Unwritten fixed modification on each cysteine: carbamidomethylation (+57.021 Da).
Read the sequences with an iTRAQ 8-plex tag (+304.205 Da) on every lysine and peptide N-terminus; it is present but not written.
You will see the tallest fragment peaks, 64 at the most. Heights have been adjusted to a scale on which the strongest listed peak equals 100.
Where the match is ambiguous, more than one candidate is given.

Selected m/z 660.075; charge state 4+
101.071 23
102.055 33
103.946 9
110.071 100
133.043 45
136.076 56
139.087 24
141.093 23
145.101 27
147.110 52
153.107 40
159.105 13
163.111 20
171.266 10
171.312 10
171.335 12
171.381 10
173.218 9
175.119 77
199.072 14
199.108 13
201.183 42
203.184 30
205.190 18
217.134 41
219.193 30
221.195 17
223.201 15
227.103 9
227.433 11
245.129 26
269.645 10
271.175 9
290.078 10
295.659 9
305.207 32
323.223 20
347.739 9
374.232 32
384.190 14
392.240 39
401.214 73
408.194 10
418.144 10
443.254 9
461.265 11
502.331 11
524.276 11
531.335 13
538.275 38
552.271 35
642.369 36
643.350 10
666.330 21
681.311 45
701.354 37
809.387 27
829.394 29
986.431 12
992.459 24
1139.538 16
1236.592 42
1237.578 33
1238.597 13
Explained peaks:
| m/z | ion |
|---|---|
| 101.071 | imm. Q |
| 102.055 | imm. E |
| 110.071 | imm. H |
| 133.043 | imm. C(cam) |
| 136.076 | imm. Y |
| 175.119 | y1 |
| 199.108 | internal-PE-28 |
| 217.134 | internal-PF-28 |
| 227.103 | internal-PE |
| 245.129 | internal-PF |
| 269.645 | y4^2 |
| 384.190 | y3-17 |
| 392.240 | b1 |
| 401.214 | y3 |
| 408.194 | internal-PFY |
| 524.276 | a2 |
| 538.275 | y4 |
| 552.271 | b2 |
| 666.330 | y5 |
| 681.311 | b3 |
| 701.354 | b6^2 |
| 809.387 | b4 |
| 829.394 | y6 |
| 992.459 | y7 |
| 1139.538 | y8 |
| 1236.592 | y9 |
Peptide call: SCEQCKPFYYQHPER
ID confidence: very high
Modified residues: only the fixed ones
Chemical formula: C102[13C]14H173N31[15N]2O33S2
Monoisotopic mass: 2636.2725 Da
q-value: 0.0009
Observed mass: 2636.271 Da

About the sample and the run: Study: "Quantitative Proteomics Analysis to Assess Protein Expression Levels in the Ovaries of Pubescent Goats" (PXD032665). The sample is from Capra hircus. The sample: strain: Anhui white goat; material: ovary; itraq mix: prepubertal and pubertal ovaries. Protein cleavage by trypsin. Instrument for these spectra: Q Exactive HF.